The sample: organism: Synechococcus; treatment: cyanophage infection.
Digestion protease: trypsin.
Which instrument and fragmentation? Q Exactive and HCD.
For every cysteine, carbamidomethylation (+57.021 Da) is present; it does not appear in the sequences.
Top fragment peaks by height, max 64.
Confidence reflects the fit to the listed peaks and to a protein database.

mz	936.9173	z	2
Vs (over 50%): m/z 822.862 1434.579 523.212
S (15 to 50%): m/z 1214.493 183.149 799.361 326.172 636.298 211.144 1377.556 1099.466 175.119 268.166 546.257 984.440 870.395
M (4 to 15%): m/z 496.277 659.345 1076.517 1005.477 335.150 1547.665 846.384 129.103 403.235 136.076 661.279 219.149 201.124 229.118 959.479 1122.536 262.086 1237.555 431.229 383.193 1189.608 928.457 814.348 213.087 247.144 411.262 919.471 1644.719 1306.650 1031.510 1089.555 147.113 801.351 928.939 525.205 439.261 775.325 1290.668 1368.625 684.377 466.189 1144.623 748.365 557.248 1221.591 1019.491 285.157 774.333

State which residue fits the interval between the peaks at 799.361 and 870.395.
Taking the difference yields 71.034, in agreement with alanine (A), residue mass 71.037.

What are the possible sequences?
LDPLGYDDNAYIGMCR
Estimated confidence: confident

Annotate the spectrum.
m/z 136.08: imm. Y
m/z 175.12: y1
m/z 183.15: internal PL-CO
m/z 201.12: a2
m/z 211.14: internal PL
m/z 213.09: internal DP
m/z 229.12: b2
m/z 268.17: internal PLG
m/z 326.17: b3
m/z 335.15: y2
m/z 383.19: internal DPLG
m/z 431.23: internal PLGY
m/z 466.19: y3
m/z 496.28: b5
m/z 523.21: y4
m/z 546.26: internal PLGYD
m/z 636.30: y5
m/z 659.35: b6
m/z 661.28: internal PLGYDD
m/z 774.33: y13++
m/z 799.36: y6
m/z 814.35: y14-NH3++
m/z 822.86: y14++
m/z 870.40: y7
m/z 984.44: y8
m/z 1099.47: y9
m/z 1214.49: y10
m/z 1377.56: y11
m/z 1434.58: y12
m/z 1547.67: y13
m/z 1644.72: y14